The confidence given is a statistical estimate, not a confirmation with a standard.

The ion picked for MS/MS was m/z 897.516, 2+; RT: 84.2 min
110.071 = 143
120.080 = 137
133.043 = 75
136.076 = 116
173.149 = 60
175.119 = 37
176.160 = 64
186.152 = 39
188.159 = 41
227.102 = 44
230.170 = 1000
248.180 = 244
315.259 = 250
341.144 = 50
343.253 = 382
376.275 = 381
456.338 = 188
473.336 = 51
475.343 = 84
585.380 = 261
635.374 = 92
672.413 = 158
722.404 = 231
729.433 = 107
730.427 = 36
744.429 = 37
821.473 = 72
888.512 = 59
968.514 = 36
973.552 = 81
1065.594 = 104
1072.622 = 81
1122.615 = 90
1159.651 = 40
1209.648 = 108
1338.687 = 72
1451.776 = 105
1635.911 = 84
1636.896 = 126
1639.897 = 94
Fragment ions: [(120.080, "immonium F"), (133.043, "immonium C(cam)"), (230.170, "intact tag"), (315.259, "a1"), (343.253, "b1"), (376.275, "y1"), (456.338, "b2"), (475.343, "y2"), (585.380, "b3"), (635.374, "y3"), (672.413, "b4"), (722.404, "y4"), (729.433, "b5"), (821.473, "y5"), (888.512, "precursor-H2O++"), (973.552, "b7"), (1065.594, "y7"), (1072.622, "b8"), (1122.615, "y8"), (1159.651, "b9"), (1209.648, "y9"), (1338.687, "y10"), (1451.776, "y11")]
Top hit: (+229.16)-ILESGPFVSC(+57.02)VK(+229.16) [0.99]
Matched intensity: 76%; Bond coverage: 10 of 11; Stretches of unproven order: P6-F7

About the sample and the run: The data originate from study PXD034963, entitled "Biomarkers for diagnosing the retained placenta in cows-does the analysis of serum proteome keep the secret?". Sample origin: Bos taurus. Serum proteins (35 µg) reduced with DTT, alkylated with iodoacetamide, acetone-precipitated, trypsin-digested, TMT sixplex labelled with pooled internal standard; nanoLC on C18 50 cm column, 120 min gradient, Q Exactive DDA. Conditions of this sample: material: serum; time: 12-24 h after calving; mixed groups: retained placenta and physiologic puerperium samples plus pooled internal standard. The protein sample was treated with trypsin for digestion. For these measurements the instrument was Q Exactive.